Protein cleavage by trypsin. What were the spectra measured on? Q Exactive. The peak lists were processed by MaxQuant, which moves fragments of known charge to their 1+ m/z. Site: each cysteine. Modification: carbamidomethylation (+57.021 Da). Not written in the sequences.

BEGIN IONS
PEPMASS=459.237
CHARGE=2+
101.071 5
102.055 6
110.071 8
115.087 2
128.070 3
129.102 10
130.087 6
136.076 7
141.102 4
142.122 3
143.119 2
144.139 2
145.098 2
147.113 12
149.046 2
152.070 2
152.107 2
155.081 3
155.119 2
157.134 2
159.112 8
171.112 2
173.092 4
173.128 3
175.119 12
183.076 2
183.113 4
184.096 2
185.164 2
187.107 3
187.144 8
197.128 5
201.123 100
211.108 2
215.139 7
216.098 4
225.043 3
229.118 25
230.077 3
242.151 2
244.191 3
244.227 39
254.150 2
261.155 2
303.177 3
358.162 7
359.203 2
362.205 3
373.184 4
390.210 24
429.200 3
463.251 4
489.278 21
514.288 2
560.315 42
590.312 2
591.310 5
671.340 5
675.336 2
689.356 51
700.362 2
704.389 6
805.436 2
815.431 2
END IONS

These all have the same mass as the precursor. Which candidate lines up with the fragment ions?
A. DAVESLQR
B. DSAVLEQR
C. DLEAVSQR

DLEAVSQR, labeled C.

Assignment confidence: very high, 99%
Matched peaks: 201.123 a2+; 689.356 y6+; 560.315 y5+; 229.118 b2+; 390.210 y3+; 489.278 y4+; 175.119 y1+; 159.112 VS-CO internal; 358.162 b3+; 102.055 imm. E; 101.071 imm. Q; 373.184 y3-NH3+; 216.098 SQ internal; 187.107 VS internal; 429.200 b4+; 303.177 y2+; 143.119 AV-CO internal; 211.108 b2-H2O+; 171.112 AV internal